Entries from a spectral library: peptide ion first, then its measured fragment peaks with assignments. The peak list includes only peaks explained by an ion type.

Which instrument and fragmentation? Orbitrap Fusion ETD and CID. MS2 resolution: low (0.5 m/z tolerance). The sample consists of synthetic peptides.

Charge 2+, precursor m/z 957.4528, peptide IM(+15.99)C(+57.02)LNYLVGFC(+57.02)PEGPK
(301.1,341) (y3); (421.1,293) (b3); (527.3,1581) (y5); (528.3,406) (y5+i); (534.2,253) (b4)
(631.3,333) (b5-17); (648.2,379) (b5); (669.3,242) (y6-18); (687.3,3198) (y6); (688.3,1183) (y6+i)
(747.4,269) (y13^2); (794.3,697) (b6-17); (795.2,374) (b6-17+i); (811.3,989) (b6); (812.3,471) (b6+i)
(827.5,290) (y14^2); (834.3,1440) (y7); (835.4,558) (y7+i); (891.4,10000) (y8); (892.4,5283) (y8+i)
(907.4,1099) (b7-17); (908.4,514) (b7-17+i); (924.4,1212) (b7); (990.5,3508) (y9); (991.4,1777) (y9+i)
(1006.4,2563) (b8-17); (1007.4,1236) (b8-17+i); (1023.4,3013) (b8); (1024.4,1694) (b8+i); (1063.5,251) (b9-17)
(1080.4,497) (b9); (1081.5,334) (b9+i); (1103.5,2402) (y10); (1104.5,1449) (y10+i); (1210.5,561) (b10-17)
(1211.5,328) (b10-17+i); (1227.5,1515) (b10); (1228.5,1165) (b10+i); (1266.6,1194) (y11); (1267.5,817) (y11+i)
(1370.5,259) (b11-17); (1380.6,1122) (y12); (1381.6,737) (y12+i); (1387.6,846) (b11); (1388.6,595) (b11+i)
(1493.7,260) (y13); (1613.6,275) (b13); (1614.6,299) (b13+i)
Est. probability: 99%

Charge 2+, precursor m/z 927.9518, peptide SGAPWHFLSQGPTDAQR
(374.2,2224) (y3); (489.2,544) (y4); (608.3,906) (a6); (618.3,828) (b6-18); (636.3,2866) (b6)
(637.2,541) (b6+i); (678.8,2708) (y12^2); (687.3,2256) (y6); (744.3,6387) (y7); (745.2,1304) (y7+i)
(755.3,729) (a7); (765.3,698) (b7-18); (771.9,645) (y13^2); (783.3,3577) (b7); (784.4,711) (b7+i)
(811.4,1106) (y14-18^2); (820.4,10000) (y14^2); (854.3,743) (y8-18); (855.6,3240) (y15^2); (868.4,1183) (a8)
(872.4,2396) (y8); (873.3,581) (y8+i); (878.3,550) (b8-18); (896.4,5518) (b8); (897.3,1371) (b8+i)
(919.0,7236) (p-18^2); (959.3,8174) (y9); (960.4,1403) (y9+i); (983.4,1686) (b9); (1072.5,8013) (y10)
(1073.4,1443) (y10+i); (1093.5,1248) (b10-18); (1111.4,3518) (b10); (1112.4,810) (b10+i); (1168.5,1498) (b11)
(1219.5,8945) (y11); (1220.5,1780) (y11+i); (1356.6,3679) (y12); (1357.6,635) (y12+i); (1481.6,2612) (b14)
(1482.6,629) (b14+i); (1680.7,673) (b16)
Est. probability: 99%

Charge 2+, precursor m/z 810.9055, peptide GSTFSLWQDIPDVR
(274.1,3035) (y2); (375.2,197) (b4-18); (486.2,10000) (y4); (487.2,1334) (y4+i); (575.2,481) (b6-18)
(593.3,545) (b6); (599.4,1103) (y5); (600.4,204) (y5+i); (688.5,272) (y11^2); (714.4,1752) (y6)
(715.4,337) (y6+i); (738.8,207) (y12^2); (761.3,756) (b7-18); (779.4,710) (b7); (780.3,253) (b7+i)
(782.5,1837) (y13^2); (801.6,1019) (p-18^2); (842.4,1985) (y7); (843.4,507) (y7+i); (889.4,305) (b8-18)
(907.4,558) (b8); (1004.4,237) (b9-18); (1022.4,777) (b9); (1023.4,270) (b9+i); (1028.5,3313) (y8)
(1029.5,839) (y8+i); (1107.5,296) (a10); (1117.5,3523) (b10-18); (1135.5,7139) (b10); (1136.5,2266) (b10+i)
(1141.6,567) (y9); (1142.5,219) (y9+i); (1228.5,766) (y10); (1229.6,215) (y10+i); (1347.6,398) (b12)
(1446.6,660) (b13); (1447.6,279) (b13+i)
Est. probability: 99%